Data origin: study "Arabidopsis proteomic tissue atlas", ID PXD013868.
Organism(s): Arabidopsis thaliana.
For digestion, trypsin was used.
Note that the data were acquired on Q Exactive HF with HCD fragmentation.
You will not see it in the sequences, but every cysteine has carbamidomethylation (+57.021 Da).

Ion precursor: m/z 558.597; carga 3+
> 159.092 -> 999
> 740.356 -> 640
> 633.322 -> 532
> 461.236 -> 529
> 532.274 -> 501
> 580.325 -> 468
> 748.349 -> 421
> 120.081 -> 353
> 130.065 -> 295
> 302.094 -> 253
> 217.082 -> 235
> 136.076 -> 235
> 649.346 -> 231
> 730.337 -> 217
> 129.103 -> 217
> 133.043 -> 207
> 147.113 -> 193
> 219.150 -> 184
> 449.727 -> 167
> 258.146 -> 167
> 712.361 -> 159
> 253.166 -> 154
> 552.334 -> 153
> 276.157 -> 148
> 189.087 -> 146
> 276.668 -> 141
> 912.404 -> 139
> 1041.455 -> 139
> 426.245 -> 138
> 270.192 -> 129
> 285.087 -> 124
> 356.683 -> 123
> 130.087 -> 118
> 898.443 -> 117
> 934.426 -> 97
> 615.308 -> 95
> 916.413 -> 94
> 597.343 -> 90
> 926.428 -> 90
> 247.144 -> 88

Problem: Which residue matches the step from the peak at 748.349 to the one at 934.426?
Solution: The separation is 186.077, consistent with tryptophan (W) at residue mass 186.079.

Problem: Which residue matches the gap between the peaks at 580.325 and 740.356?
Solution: The gap equals 160.031 and corresponds to cysteine (C) with carbamidomethylation, which has a residue mass of 160.031.

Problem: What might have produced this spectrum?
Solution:
1. IRFYCWDTAGQEK, probability 0.99

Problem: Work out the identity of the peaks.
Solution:
* 120.081 = immonium F
* 129.103 = y1-H2O
* 130.087 = y1-NH3
* 133.043 = immonium C(cam)
* 136.076 = immonium Y
* 147.113 = y1
* 159.092 = immonium W
* 189.087 = internal DT-CO
* 217.082 = internal DT
* 253.166 = b2-NH3
* 258.146 = y2-H2O
* 270.192 = b2
* 276.157 = y2
* 461.236 = y4
* 532.274 = y5
* 552.334 = a4
* 580.325 = b4
* 615.308 = y6-H2O
* 633.322 = y6
* 712.361 = a5
* 730.337 = y7-H2O
* 740.356 = b5
* 748.349 = y7
* 898.443 = a6
* 916.413 = y8-H2O
* 926.428 = b6
* 934.426 = y8
* 1041.455 = b7

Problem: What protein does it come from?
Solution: GTP-binding nuclear protein Ran-1 (RAN1, P41916), residues 62 to 74; it is shared, with other genes numbering 5.

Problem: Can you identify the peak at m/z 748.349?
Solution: m/z 748.349 = y7; the last 7 residues (DTAGQEK), charge 1+.

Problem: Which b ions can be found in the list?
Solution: b2, b4, b5, b6 and b7.